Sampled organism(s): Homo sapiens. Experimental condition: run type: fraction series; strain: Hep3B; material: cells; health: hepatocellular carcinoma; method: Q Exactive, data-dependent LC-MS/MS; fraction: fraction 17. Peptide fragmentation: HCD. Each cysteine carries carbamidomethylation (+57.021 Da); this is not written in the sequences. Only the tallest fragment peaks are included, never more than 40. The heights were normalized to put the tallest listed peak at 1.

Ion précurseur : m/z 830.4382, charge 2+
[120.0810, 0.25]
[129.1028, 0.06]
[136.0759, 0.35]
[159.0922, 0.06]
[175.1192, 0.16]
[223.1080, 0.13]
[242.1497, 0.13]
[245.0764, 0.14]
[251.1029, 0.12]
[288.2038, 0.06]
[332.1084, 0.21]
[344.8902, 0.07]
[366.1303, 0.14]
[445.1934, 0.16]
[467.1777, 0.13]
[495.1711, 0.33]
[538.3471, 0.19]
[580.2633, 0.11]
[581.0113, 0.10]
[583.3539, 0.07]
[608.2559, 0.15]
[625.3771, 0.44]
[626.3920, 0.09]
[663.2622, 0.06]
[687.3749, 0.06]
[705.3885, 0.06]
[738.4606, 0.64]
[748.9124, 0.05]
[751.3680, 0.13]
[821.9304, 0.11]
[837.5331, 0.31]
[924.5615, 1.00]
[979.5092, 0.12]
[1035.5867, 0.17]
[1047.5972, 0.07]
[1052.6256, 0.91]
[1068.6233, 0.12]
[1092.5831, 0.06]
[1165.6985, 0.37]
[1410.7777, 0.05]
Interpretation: YSDELQSVISHLLR
Estimated probability: 0.99
Calculated monoisotopic mass: 1658.8628 Da | Cleavages seen: 12 of 13 | From protein: Sorting nexin-4 (SNX4, O95219) | Position in protein: 226-239 | Neutral mass: 1658.862 Da | Order taken from the database: H11-L12
Fragment ions: 924.5615 is y8; 1052.6256 is y9; 738.4606 is y6; 625.3771 is y5; 1165.6985 is y10; 136.0759 is immonium Y; 495.1711 is b4; 837.5331 is y7; 332.1084 is SDE internal; 538.3471 is y4; 1035.5867 is y9-NH3; 175.1192 is y1; 445.1934 is SDEL internal; 608.2559 is b5; 245.0764 is DE internal; 366.1303 is b3; 467.1777 is a4; 242.1497 is LQ internal; 223.1080 is a2; 251.1029 is b2; 821.9304 is precursor-NH3^2+; 580.2633 is a5; 583.3539 is y10^2+; 288.2038 is y2; 705.3885 is y12^2+; 748.9124 is y13^2+